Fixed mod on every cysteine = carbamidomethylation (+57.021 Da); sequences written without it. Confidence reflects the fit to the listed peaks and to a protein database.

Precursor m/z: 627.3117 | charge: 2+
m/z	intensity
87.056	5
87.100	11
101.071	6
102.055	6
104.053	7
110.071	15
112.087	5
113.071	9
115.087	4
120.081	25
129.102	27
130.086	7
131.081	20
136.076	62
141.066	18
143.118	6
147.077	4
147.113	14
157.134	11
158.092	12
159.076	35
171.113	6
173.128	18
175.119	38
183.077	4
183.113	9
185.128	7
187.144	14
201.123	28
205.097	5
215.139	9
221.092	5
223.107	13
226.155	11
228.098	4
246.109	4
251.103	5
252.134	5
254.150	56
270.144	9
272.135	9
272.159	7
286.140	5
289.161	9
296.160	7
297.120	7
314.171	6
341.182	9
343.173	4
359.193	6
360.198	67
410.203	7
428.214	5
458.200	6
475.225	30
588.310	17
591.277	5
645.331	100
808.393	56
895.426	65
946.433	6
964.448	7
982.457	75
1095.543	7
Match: GTLSSYGLDANR - secure
Modifications: none
Chemical formula: C52H84N16O20
Explained intensity: 79%
Bond coverage: 10 of 11
Measured neutral mass: 1252.609 Da
Residues the ladder does not order: G1-T2
Ion assignments: y1+ at 175.119 | y2+ at 289.161 | y3+ at 360.198 | y4+ at 475.225 | y5+ at 588.310 | y6+ at 645.331 | y7+ at 808.393 | y8+ at 895.426 | y9+ at 982.457 | y10+ at 1095.543 | b2+ at 159.076 | b3+ at 272.159 | b4+ at 359.193 | y1-NH3+ at 158.092 | y2-NH3+ at 272.135 | y3-NH3+ at 343.173 | y4-NH3+ at 458.200 | y9-H2O+ at 964.448 | b2-H2O+ at 141.066 | b3-H2O+ at 254.150 | b4-H2O+ at 341.182 | b5-H2O+ at 428.214 | b6-H2O+ at 591.277 | a2+ at 131.081 | internal GL-CO at 143.118 | internal GL at 171.113 | internal LS-CO at 173.128 | internal LS-H2O at 183.113 | internal TL-CO at 187.144 | internal LS at 201.123 | internal TL at 215.139 | internal YG at 221.092 | internal SY-CO at 223.107 | internal SY at 251.103 | internal GLD at 286.140 | Imm-N at 87.056 | Imm-R-NH3 at 112.087 | Imm-Y at 136.076

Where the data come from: Digestion enzyme: trypsin. The mass spectrometer used was Q Exactive, with HCD as the fragmentation method.